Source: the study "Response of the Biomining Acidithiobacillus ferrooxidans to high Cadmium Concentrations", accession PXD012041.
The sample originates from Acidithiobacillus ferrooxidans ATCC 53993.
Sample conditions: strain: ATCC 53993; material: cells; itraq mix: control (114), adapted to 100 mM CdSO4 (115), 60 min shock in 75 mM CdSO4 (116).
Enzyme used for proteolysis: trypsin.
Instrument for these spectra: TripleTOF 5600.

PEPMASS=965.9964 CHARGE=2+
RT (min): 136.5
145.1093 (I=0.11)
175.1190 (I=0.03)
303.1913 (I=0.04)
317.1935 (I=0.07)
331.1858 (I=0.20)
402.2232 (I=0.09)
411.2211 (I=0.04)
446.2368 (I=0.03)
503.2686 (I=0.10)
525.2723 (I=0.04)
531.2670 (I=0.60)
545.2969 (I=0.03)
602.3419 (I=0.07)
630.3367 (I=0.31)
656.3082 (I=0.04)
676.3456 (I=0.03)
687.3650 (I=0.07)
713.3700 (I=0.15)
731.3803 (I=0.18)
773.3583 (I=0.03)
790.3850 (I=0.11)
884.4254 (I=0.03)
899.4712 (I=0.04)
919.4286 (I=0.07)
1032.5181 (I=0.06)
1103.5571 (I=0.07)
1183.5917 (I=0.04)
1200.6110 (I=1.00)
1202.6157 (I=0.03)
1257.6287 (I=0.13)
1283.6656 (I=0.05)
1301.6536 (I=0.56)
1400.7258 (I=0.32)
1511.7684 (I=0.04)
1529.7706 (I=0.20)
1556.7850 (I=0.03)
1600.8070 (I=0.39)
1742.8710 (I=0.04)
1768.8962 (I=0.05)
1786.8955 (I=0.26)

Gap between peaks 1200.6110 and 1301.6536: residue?
Observed difference: 101.0426. Matching residue: threonine (T). Residue mass: 101.0477.

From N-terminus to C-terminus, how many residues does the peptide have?
Number of residues: 16.

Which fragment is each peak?
175.12  y_1 +R
317.19  y_3 +AA
446.24  y_4 +E
545.30  y_5 +V
676.35  y_6 +M
790.39  y_7 +N
919.43  y_8 +E
1032.52  y_9 +L
1103.56  y_10 +A
1200.61  y_11 +P
1301.65  y_12 +T
1400.73  y_13 +V
1529.77  y_14 +E
1600.81  y_15 +A
331.19  b_1 +[+144.1021]-W
402.22  b_2 +A
531.27  b_3 +E
630.34  b_4 +V
731.38  b_5 +T
899.47  b_7 +PA
773.36  y_7-NH3
1183.59  y_11-NH3
1283.67  y_12-H2O
1511.77  y_14-H2O
713.37  b_5-H2O
303.19  a_1
503.27  a_3
602.34  a_4
411.22  internal-PALE
656.31  internal-PALENM
145.11  cleaved tag

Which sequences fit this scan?
[+144.1021]-WAEVTPALENMVEAAR 99%

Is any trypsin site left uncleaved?
Count: 0.

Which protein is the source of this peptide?
5-methyltetrahydropteroyltriglutamate--homocysteine methyltransferase (metE, B5ELU7), residues 762 to 777.

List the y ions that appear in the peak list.
y1, y3, y4, y5, y6, y7, y8, y9, y10, y11, y12, y13, y14 and y15.